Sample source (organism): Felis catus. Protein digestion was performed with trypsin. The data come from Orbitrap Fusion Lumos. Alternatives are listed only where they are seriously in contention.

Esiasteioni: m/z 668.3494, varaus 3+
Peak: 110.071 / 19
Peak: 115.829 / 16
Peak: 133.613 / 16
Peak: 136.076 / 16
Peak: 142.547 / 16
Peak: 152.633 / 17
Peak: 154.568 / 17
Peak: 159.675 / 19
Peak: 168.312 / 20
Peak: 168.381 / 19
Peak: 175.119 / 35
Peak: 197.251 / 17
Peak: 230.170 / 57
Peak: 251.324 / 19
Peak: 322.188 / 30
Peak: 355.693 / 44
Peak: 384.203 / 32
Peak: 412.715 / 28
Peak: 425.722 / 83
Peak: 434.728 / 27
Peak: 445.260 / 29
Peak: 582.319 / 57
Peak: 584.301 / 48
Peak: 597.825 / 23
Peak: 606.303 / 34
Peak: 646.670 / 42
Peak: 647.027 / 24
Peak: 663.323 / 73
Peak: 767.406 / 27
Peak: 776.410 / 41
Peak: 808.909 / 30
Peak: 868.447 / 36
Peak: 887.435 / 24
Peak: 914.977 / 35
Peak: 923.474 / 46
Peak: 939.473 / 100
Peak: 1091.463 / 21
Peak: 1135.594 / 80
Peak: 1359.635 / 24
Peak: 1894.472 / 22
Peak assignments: 110.071 imm H, 136.076 imm Y, 175.119 y1, 230.170 whole tag, 355.693 b4++, 384.203 b5++, 425.722 b6-H2O++, 434.728 b6++, 445.260 b2, 582.319 b3, 606.303 y6, 663.323 y7, 767.406 b5, 776.410 y8, 868.447 b6, 939.473 y9, 1135.594 y11
Proposed sequence: [TMT6plex]-SQHQGTPVYLGATAGMR (confidence 0.99)
Molecular formula: C83[13C]4H140N25[15N]O26S
Error: +0.3 ppm
Bond coverage: 10 of 16
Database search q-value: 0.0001
Protein: Ectonucleoside triphosphate diphosphohydrolase 1 (ENTPD1, A0ABI7WXF9)
Position in protein: 173-189
Order not fixed by the main ion series: S1-Q2, P7-V8, A12-M16